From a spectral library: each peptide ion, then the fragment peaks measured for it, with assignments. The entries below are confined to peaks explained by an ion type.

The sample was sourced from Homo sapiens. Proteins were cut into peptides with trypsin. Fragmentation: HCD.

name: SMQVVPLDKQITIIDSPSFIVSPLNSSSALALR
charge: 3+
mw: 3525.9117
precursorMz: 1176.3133
m_z: [288.203, 314.150, 332.160, 347.138, 359.240, 445.246, 446.207, 454.267, 517.281, 527.265, 544.313, 545.275, 564.823, 608.338, 630.394, 631.346, 661.861, 670.866, 695.409, 717.426, 718.402, 727.409, 804.459, 879.993, 884.981, 918.502, 1031.586, 1041.555, 1111.613, 1126.595, 1128.637, 1198.651, 1215.669, 1239.678, 1314.737, 1340.725, 1427.823, 1453.810, 1491.832, 1566.895, 1574.892, 1661.924, 1681.921, 1750.951, 1758.977, 1768.964, 1846.009, 1961.039, 2074.123]
relInt: [4, 5, 6, 18, 7, 8, 32, 3, 5, 4, 6, 25, 7, 6, 3, 5, 6, 6, 7, 5, 6, 4, 8, 8, 6, 9, 4, 3, 4, 4, 85, 3, 100, 10, 69, 6, 22, 11, 6, 8, 6, 5, 9, 3, 20, 15, 6, 7, 3]
ann: ["y(2)", "int(PSF-H2O)", "int(PSF)", "b(3)", "y(3)", "int(PSFI)", "b(4)", "int(PLDK)", "a(5)", "b(5)-H2O", "int(PSFIV)", "b(5)", "y(11)++", "y(12)++", "y(6)", "int(PSFIVS)", "b(12)-H2O++", "b(12)++", "int(PLDKQI)", "y(7)", "b(13)-H2O++", "b(13)++", "y(8)", "y(17)++", "b(16)++", "y(9)", "y(10)", "b(19)-H2O++", "y(11)-NH3", "b(10)", "y(11)", "y(12)-NH3", "y(12)", "b(11)", "y(13)", "b(12)", "y(14)", "b(13)", "y(28)++", "b(14)", "y(15)", "y(16)", "b(15)", "b(16)-H2O", "y(17)", "b(16)", "y(18)", "y(19)", "y(20)"]
Confidence in the match: near certain